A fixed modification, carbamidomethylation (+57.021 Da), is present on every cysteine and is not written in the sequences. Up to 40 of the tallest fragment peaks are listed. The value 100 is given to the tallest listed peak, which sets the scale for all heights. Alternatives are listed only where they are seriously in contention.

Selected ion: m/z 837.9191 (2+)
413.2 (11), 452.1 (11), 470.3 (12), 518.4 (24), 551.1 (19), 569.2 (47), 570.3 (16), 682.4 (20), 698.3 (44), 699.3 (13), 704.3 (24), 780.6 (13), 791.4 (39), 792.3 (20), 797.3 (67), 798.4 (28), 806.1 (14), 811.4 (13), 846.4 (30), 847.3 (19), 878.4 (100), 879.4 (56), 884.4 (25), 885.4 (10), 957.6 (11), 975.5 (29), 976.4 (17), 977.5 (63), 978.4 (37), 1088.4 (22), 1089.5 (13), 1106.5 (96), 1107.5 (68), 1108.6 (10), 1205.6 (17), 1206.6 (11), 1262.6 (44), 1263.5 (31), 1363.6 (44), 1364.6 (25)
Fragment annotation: y4 518.4, y5 +W 704.3, y6 +S 791.4, y7 +S 878.4, y8 +V 977.5, y9 +E 1106.5, y10 +V 1205.6, y11 +G 1262.6, y12 +T 1363.6, y12++ 682.4, y14++ +PV 780.6, b4 413.2, b5 +G 470.3, b6 +V 569.2, b7 +E 698.3, b8 +V 797.3, b9 +S 884.4, y9-H2O 1088.4, b5-H2O 452.1, b6-H2O 551.1, b6 isotope 570.3, b7 isotope 699.3, y6 isotope 792.3, b8 isotope 798.4, y7 isotope 879.4, b9 isotope 885.4, y8 isotope 978.4, y9 isotope 1107.5, y10 isotope 1206.6, y11 isotope 1263.5, y12 isotope 1364.6
Hits:
  DPVTGVEVSSWELTR - firm, 99%
Modified residues: none; Elemental formula: C73H115N19O26; Monoisotopic mass: 1673.8261 Da; Precursor error: -1.4 ppm; Backbone bonds with an ion: 10 of 14; Protein: Uncharacterized protein (TCDM_04906, V5BF96); Residues: 607-621; Protein's organism: Trypanosoma cruzi; Precursor neutral mass: 1673.824 Da; Order not shown by the fragments: P2-V3, E12-R15

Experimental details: Organism of origin: Trypanosoma cruzi Dm28c. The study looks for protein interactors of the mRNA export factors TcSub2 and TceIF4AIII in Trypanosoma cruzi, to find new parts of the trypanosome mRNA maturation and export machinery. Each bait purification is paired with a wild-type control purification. Experimental condition: strain: Dm28c; treatment: pull-down bait TcSub2. The digesting enzyme was trypsin. Instrument = LTQ Orbitrap XL ETD. Expect fragment mass errors of up to 0.5 m/z.